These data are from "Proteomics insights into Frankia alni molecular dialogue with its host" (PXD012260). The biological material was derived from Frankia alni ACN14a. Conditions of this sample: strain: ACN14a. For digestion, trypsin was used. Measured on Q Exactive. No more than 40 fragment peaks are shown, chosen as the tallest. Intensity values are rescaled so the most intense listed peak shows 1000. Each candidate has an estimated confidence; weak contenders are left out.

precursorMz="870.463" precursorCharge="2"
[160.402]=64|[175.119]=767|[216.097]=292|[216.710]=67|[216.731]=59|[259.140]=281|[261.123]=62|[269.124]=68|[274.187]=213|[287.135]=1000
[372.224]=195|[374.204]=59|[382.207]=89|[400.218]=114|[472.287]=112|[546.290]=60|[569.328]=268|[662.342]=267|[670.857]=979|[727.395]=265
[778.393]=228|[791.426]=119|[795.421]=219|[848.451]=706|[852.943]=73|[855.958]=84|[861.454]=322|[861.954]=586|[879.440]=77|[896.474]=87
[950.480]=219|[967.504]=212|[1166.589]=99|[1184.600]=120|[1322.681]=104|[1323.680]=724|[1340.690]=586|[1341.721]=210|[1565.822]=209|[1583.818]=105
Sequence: SAGALPYLATPEHTRR (prob. 0.99)
PTMs: none
Monoisotopic mass: 1738.9115 Da
Share of listed intensity explained: 81%
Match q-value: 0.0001
Species: Frankia alni
Measured neutral mass: 1738.911 Da
Fragment ions: 287.135 is b4 | 670.857 is y11++ | 175.119 is y1 | 1323.680 is y11-NH3 | 861.954 is precursor-NH3++ | 1340.690 is y11 | 861.454 is precursor-H2O++ | 216.097 is b3 | 259.140 is a4 | 569.328 is y4 | 662.342 is y11-NH3++ | 727.395 is y12++ | 778.393 is y6-NH3 | 795.421 is y6 | 950.480 is y8-NH3 | 967.504 is y8 | 1565.822 is b15 | 372.224 is a5 | 791.426 is y14++ | 400.218 is b5 | 1322.681 is y11-H2O | 382.207 is b5-H2O | 896.474 is y7 | 879.440 is y7-NH3 | 269.124 is b4-H2O | 261.123 is internal PY | 546.290 is internal PYLAT